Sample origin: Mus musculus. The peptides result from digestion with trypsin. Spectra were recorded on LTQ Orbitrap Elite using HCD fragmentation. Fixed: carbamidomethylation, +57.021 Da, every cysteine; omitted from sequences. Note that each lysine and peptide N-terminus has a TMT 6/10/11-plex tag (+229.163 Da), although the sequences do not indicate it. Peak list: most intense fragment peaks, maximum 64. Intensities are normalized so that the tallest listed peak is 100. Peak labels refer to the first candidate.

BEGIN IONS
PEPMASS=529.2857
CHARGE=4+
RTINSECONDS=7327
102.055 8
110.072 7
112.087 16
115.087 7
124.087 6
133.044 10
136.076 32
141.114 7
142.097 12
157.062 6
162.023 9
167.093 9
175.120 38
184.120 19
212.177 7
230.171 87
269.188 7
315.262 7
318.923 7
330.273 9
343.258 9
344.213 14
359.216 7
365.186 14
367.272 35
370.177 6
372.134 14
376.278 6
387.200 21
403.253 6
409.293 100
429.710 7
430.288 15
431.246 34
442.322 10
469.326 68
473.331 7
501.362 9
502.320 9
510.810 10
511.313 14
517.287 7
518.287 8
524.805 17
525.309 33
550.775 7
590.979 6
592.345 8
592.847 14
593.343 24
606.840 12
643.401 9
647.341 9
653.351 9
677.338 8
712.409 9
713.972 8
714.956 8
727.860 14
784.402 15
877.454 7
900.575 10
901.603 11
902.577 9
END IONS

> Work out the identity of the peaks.
| m/z | ion |
|---|---|
| 175.120 | y1 +R |
| 387.200 | y3 +PD |
| 365.186 | y6++ +GER |
| 429.710 | y7++ +E |
| 550.775 | y9++ +IE |
| 590.979 | y15+++ |
| 344.213 | b1 +N |
| 431.246 | b2 +S |
| 643.401 | b4 +VL |
| 647.341 | b15+++ |
| 370.177 | y3-NH3 |
| 677.338 | y11-NH3++ |
| 727.860 | y12-NH3++ |
| 784.402 | y13-NH3++ |
| 877.454 | y15-NH3++ |
| 403.253 | a2 |
| 502.320 | a3 |
| 102.055 | immonium E |
| 112.087 | immonium R-NH3 |
| 230.171 | tag ion |

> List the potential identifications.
{"NSVLTNRIEEGERPDR": "99%"}

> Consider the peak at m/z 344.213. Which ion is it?
The m/z 344.213 peak is b1, meaning the first residue (N), charge 1+.

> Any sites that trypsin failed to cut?
The peptide has 1, after R7.

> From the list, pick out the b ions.
b1, b2, b4 and b15.

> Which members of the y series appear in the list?
y1, y3, y6, y7, y9 and y15.